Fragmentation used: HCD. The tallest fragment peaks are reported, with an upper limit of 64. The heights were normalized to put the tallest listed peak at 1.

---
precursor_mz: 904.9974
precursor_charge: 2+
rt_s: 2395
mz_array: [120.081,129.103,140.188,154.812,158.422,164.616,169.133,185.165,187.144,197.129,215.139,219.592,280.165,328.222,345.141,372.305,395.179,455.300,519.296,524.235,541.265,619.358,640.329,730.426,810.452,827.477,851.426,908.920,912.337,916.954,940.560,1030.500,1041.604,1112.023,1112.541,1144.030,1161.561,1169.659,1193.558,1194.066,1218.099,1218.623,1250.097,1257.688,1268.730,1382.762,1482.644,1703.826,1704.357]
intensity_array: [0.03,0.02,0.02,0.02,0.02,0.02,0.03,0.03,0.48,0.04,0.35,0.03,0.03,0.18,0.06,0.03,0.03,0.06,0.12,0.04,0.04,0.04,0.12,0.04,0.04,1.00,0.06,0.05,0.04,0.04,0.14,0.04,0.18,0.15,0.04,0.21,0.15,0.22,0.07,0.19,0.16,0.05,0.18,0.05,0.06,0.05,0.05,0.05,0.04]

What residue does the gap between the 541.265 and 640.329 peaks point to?
Delta = 99.064; match: valine (V) (residue mass 99.068).

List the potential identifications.
PVTENVQTIPPPYVVR
Chance of being right: 99%

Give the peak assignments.
a2: 169.133
internal TI-CO: 187.144
b2: 197.129
internal TI: 215.139
b3-H2O: 280.165
internal TEN: 345.141
y4-NH3: 519.296
b5-NH3: 524.235
b5: 541.265
b6: 640.329
y6: 730.426
y7-NH3: 810.452
y7: 827.477
b8-H2O: 851.426
y8: 940.560
y9: 1041.604
y10: 1169.659
y11: 1268.730
y12: 1382.762

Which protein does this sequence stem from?
BRISC and BRCA1-A complex member 1 (BABAM1, Q9NWV8), residues 197 to 212.

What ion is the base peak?
Assignment for m/z 827.477: y7, i.e. the last 7 residues (PPPYVVR), charge 1+.

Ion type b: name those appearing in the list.
b2, b5 and b6.

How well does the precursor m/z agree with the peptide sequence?
The theoretical m/z is 904.9989, which gives an error of -1.7 ppm.